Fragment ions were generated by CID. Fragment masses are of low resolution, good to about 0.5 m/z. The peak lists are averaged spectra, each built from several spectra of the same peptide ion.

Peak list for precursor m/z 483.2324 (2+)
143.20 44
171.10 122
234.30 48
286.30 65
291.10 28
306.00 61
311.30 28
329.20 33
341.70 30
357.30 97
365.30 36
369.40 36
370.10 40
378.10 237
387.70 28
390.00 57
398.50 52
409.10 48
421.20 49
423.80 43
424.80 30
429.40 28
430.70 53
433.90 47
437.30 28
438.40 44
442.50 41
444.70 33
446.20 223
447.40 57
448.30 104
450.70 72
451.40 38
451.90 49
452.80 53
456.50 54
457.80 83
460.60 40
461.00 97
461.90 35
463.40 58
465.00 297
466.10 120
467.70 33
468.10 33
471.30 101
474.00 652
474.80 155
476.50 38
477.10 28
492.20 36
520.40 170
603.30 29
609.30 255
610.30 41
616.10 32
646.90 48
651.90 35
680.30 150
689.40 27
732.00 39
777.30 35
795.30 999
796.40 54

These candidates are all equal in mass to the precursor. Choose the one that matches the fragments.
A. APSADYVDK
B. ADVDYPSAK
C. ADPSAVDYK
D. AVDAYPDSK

AVDAYPDSK, candidate D.

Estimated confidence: near certain, 99%
Explained peaks: {"143.20": "a2", "171.10": "b2", "329.20": "a4", "357.30": "b4", "446.20": "y4", "447.40": "y4 iso1", "474.00": "parent-H2O(2+)", "492.20": "a5", "609.30": "y5", "610.30": "y5 iso1", "680.30": "y6", "777.30": "y7-H2O", "795.30": "y7", "796.40": "y7 iso1"}